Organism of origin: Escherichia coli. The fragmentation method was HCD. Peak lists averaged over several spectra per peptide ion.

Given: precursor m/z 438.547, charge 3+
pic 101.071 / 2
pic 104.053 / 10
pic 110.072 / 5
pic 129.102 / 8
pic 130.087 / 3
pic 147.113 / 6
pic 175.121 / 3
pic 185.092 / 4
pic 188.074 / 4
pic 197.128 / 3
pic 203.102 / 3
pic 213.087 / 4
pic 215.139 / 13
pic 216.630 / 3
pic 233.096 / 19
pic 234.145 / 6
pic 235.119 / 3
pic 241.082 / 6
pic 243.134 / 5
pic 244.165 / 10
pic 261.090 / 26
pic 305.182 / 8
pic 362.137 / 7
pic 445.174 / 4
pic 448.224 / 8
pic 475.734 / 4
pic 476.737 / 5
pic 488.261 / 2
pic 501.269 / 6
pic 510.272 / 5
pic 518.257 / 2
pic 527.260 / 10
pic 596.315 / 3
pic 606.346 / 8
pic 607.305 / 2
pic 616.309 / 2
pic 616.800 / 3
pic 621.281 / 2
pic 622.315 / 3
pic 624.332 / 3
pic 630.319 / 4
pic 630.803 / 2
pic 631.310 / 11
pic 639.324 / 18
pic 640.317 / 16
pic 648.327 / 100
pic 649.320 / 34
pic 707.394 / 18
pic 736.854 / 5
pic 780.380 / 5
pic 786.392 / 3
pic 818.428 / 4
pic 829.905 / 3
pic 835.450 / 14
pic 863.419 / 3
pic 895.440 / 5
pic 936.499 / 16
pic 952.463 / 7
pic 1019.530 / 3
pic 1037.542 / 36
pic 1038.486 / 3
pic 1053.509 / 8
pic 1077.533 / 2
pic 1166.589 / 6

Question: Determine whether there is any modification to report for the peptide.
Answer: Yes. To be listed: oxidation on M1.

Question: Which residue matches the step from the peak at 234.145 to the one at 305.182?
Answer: The gap amounts to 71.037; the matching residue is alanine (A) at residue mass 71.037.

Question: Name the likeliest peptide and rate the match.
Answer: M[+15.9949]ETTQTSTIASK 0.99

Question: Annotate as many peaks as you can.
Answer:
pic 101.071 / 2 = Imm-Q
pic 104.053 / 10 = Imm-M
pic 110.072 / 5 = n/a
pic 129.102 / 8 = y1-H2O
pic 130.087 / 3 = y1-NH3
pic 147.113 / 6 = y1
pic 175.121 / 3 = n/a
pic 185.092 / 4 = n/a
pic 188.074 / 4 = n/a
pic 197.128 / 3 = n/a
pic 203.102 / 3 = n/a
pic 213.087 / 4 = b2-CH4SO
pic 215.139 / 13 = n/a
pic 216.630 / 3 = n/a
pic 233.096 / 19 = n/a
pic 234.145 / 6 = y2
pic 235.119 / 3 = n/a
pic 241.082 / 6 = n/a
pic 243.134 / 5 = n/a
pic 244.165 / 10 = n/a
pic 261.090 / 26 = n/a
pic 305.182 / 8 = y3
pic 362.137 / 7 = n/a
pic 445.174 / 4 = n/a
pic 448.224 / 8 = n/a
pic 475.734 / 4 = n/a
pic 476.737 / 5 = n/a
pic 488.261 / 2 = n/a
pic 501.269 / 6 = n/a
pic 510.272 / 5 = y10-H2O++
pic 518.257 / 2 = n/a
pic 527.260 / 10 = n/a
pic 596.315 / 3 = n/a
pic 606.346 / 8 = y6
pic 607.305 / 2 = n/a
pic 616.309 / 2 = n/a
pic 616.800 / 3 = n/a
pic 621.281 / 2 = n/a
pic 622.315 / 3 = n/a
pic 624.332 / 3 = n/a
pic 630.319 / 4 = n/a
pic 630.803 / 2 = n/a
pic 631.310 / 11 = n/a
pic 639.324 / 18 = n/a
pic 640.317 / 16 = n/a
pic 648.327 / 100 = n/a
pic 649.320 / 34 = n/a
pic 707.394 / 18 = y7
pic 736.854 / 5 = n/a
pic 780.380 / 5 = n/a
pic 786.392 / 3 = n/a
pic 818.428 / 4 = y8-NH3
pic 829.905 / 3 = n/a
pic 835.450 / 14 = y8
pic 863.419 / 3 = n/a
pic 895.440 / 5 = n/a
pic 936.499 / 16 = y9
pic 952.463 / 7 = n/a
pic 1019.530 / 3 = y10-H2O
pic 1037.542 / 36 = y10
pic 1038.486 / 3 = n/a
pic 1053.509 / 8 = n/a
pic 1077.533 / 2 = n/a
pic 1166.589 / 6 = y11

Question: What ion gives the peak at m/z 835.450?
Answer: m/z 835.450 is y8: the last 8 residues (QTSTIASK), charge 1+.

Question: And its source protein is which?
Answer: Serine transporter SdaC (sdaC, P0AAD6), residues 1 to 12.

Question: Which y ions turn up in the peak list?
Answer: y1, y2, y3, y6, y7, y8, y9, y10 and y11.